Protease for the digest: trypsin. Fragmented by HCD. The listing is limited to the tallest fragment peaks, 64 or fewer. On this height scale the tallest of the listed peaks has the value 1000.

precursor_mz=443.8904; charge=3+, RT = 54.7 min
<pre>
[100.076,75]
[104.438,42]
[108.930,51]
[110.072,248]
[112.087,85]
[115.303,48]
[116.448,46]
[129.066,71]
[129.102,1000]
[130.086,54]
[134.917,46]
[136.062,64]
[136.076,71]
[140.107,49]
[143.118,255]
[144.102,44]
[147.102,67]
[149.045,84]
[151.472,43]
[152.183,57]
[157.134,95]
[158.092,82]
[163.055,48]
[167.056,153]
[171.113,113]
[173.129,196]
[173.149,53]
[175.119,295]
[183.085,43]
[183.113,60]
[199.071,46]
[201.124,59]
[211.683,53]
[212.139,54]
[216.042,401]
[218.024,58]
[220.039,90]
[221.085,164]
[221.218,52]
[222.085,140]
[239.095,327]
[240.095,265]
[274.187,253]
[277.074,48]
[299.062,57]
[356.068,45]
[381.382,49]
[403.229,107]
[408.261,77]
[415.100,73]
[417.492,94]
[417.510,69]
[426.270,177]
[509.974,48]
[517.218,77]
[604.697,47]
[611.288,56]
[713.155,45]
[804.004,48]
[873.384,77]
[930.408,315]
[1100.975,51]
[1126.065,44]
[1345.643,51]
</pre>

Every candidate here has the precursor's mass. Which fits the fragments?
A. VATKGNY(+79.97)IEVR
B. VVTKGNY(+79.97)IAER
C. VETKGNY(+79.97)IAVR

A

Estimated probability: 0.99
Peak annotations: [(175.119, "y1"), (274.187, "y2"), (403.229, "y3"), (873.384, "y6"), (930.408, "y7"), (171.113, "b2"), (158.092, "y1-NH3"), (143.118, "a2"), (415.100, "int. GNY(+79.97)"), (112.087, "R-NH3 immonium"), (136.076, "Y immonium"), (216.042, "Y(ph) immonium")]